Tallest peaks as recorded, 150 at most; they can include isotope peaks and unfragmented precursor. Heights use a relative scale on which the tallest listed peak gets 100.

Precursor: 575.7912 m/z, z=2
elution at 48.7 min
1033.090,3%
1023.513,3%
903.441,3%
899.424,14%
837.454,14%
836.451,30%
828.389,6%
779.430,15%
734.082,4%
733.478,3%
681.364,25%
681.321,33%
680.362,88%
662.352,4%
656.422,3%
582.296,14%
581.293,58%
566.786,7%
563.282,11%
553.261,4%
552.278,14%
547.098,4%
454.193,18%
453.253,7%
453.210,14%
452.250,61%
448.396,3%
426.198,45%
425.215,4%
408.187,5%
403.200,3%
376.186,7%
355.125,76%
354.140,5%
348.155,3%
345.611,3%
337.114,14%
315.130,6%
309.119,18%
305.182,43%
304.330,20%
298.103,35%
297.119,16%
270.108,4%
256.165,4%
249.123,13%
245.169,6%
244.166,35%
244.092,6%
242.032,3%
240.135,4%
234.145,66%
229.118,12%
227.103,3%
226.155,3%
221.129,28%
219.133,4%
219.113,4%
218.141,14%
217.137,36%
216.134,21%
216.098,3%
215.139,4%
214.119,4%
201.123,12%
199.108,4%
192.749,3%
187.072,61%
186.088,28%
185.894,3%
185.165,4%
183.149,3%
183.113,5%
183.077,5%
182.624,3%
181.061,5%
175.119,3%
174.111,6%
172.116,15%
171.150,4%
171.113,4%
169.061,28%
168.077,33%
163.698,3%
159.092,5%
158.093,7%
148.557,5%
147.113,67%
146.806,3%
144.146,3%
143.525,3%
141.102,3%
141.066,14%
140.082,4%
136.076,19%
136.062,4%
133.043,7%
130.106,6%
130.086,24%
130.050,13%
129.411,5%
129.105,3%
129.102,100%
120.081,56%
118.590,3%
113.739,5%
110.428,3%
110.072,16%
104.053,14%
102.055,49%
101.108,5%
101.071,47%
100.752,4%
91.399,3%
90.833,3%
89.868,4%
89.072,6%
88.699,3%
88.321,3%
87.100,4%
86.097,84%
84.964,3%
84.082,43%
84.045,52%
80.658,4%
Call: QGEGVVEFASK
Chance of being right: 99%
Not ruled out: none found
Modified residues: none; Elemental formula: C50H79N13O18; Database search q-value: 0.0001; Measured neutral mass: 1149.568 Da; Order taken from the database: Q1-G2
Explained peaks: 147.113 = y1 | 234.145 = y2 | 305.182 = y3 | 452.250 = y4 | 581.293 = y5 | 680.362 = y6 | 779.430 = y7 | 836.451 = y8 | 186.088 = b2 | 315.130 = b3 | 129.102 = y1-18 | 130.086 = y1-17 | 216.134 = y2-18 | 563.282 = y5-18 | 662.352 = y6-18 | 168.077 = b2-18 | 169.061 = b2-17 | 297.119 = b3-18 | 298.103 = b3-17 | 354.140 = b4-18 | 355.125 = b4-17 | 453.210 = b5-18 | 454.193 = b5-17 | 552.278 = b6-18 | 553.261 = b6-17 | 681.321 = b7-18 | 828.389 = b8-18 | 899.424 = b9-18 | 101.071 = a1 | 158.093 = a2 | 566.786 = p-18^2 | 187.072 = internal-GE | 201.123 = internal-VE-28 | 219.113 = internal-FA | 229.118 = internal-VE | 244.092 = internal-GEG | 256.165 = internal-GVV | 348.155 = internal-EFA | 376.186 = internal-VEF | 84.045 = immonium E-18 | 84.082 = immonium K-17 | 101.108 = immonium K | 102.055 = immonium E | 120.081 = immonium F | 453.253 = y4+i | 582.296 = y5+i | 681.364 = y6+i | 837.454 = y8+i

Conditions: Digest: trypsin. The instrument was Q Exactive.